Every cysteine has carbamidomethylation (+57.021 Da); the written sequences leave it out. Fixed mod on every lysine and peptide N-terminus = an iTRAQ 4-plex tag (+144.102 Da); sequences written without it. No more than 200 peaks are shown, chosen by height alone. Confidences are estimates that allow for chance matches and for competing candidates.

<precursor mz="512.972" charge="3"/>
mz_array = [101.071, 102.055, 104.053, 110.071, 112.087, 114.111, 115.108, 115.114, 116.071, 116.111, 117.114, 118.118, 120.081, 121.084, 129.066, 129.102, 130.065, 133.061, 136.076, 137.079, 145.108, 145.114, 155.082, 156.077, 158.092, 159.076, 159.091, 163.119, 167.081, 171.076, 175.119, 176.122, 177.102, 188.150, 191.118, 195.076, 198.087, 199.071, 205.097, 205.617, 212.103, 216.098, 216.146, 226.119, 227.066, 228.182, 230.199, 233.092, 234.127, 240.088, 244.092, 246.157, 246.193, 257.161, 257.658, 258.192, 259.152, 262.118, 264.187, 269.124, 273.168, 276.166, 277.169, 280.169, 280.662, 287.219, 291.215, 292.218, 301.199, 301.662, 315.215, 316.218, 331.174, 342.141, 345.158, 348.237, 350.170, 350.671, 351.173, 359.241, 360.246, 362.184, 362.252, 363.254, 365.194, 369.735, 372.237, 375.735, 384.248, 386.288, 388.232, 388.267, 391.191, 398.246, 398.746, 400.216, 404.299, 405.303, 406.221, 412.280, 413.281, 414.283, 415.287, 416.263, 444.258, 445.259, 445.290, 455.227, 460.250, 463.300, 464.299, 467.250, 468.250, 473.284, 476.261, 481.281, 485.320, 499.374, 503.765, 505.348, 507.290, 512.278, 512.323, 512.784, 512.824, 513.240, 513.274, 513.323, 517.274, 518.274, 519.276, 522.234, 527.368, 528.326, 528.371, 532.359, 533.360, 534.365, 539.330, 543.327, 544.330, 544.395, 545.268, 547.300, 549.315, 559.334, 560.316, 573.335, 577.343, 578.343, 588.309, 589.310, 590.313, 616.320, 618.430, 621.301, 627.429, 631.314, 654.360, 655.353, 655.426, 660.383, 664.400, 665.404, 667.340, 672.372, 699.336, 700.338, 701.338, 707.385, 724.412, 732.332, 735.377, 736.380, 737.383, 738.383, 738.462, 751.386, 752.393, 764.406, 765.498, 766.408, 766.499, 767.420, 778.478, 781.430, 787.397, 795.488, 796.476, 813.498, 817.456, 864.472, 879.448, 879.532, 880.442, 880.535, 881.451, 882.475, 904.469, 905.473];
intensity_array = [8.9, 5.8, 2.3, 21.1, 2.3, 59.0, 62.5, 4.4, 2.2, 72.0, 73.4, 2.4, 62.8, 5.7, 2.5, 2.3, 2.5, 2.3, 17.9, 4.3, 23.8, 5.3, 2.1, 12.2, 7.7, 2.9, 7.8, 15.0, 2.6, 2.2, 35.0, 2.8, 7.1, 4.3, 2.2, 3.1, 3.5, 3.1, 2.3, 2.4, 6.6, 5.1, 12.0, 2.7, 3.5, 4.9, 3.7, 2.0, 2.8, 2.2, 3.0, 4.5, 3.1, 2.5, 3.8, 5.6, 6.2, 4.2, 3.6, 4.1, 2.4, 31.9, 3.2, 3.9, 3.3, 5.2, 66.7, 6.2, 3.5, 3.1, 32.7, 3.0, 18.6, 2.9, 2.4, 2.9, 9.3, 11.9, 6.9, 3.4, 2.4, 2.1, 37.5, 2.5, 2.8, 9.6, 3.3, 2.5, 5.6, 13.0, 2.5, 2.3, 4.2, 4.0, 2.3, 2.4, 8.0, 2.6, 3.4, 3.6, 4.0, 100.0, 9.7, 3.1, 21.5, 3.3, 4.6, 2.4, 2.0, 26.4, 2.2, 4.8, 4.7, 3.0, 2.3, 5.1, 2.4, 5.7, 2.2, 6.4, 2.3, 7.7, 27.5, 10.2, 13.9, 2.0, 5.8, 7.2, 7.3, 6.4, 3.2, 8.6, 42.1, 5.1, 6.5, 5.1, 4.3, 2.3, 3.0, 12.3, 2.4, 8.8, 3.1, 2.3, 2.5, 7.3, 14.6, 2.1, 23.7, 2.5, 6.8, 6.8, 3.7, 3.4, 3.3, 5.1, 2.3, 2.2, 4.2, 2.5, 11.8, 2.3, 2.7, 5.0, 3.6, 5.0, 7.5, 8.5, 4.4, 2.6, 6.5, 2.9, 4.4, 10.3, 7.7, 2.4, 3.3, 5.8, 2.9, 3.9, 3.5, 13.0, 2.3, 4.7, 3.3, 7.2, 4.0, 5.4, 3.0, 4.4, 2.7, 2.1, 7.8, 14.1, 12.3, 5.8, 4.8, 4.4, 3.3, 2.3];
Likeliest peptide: AVVLQTGFNTAK
Confidence in the match: near certain
Modifications: only the fixed ones | Molecular formula: C64[13C]6H117N17[15N]2O19 | Intensity explained: 52% | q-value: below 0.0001 | Protein: Probable cation-transporting ATPase 13A4 (Atp13a4, Q5XF90) | Residues: 367-378 | Protein's organism: Mus musculus
Ion assignments: y1 at 291.22 | y2 at 362.25 | y3 at 463.30 | y4 at 577.34 | y5 at 724.41 | y6 at 781.43 | y7 at 882.48 | b1 at 216.15 | b2 at 315.22 | b3 at 414.28 | b4 at 527.37 | b5 at 655.43 | b7 at 813.50 | y3-H2O at 445.29 | y4-H2O at 559.33 | y4-NH3 at 560.32 | y4-H2O++ at 280.17 | y4-NH3++ at 280.66 | y5-NH3 at 707.39 | y6-NH3 at 764.41 | y7-H2O at 864.47 | b6-H2O at 738.46 | b7-H2O at 795.49 | b7-NH3 at 796.48 | a1 at 188.15 | a2 at 287.22 | a3 at 386.29 | a4 at 499.37 | a5 at 627.43 | internal TG at 159.08 | internal GF-CO at 177.10 | internal NT-H2O at 198.09 | internal GF at 205.10 | internal NT at 216.10 | internal FN at 262.12 | internal LQTG at 400.22 | immonium Q at 101.07 | immonium F at 120.08 | intact tag at 145.11 | reporter ion at 114.11 | reporter ion at 115.11 | reporter ion at 115.11 | reporter ion at 116.11 | reporter ion at 117.11 | reporter ion isotope at 118.12 | immonium F isotope at 121.08 | y1 isotope at 292.22 | b2 isotope at 316.22 | y2 isotope at 363.25 | b3 isotope at 415.29 | y3 isotope at 464.30 | b4 isotope at 528.37 | y4 isotope at 578.34

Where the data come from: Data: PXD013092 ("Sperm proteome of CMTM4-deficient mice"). The biological material was derived from Mus musculus. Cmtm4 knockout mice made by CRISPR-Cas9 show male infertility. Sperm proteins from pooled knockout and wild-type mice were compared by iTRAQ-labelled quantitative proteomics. The sample: material: sperm; itraq mix: Cmtm4 knockout and wild type. The sample was digested using trypsin. Recorded on Q Exactive.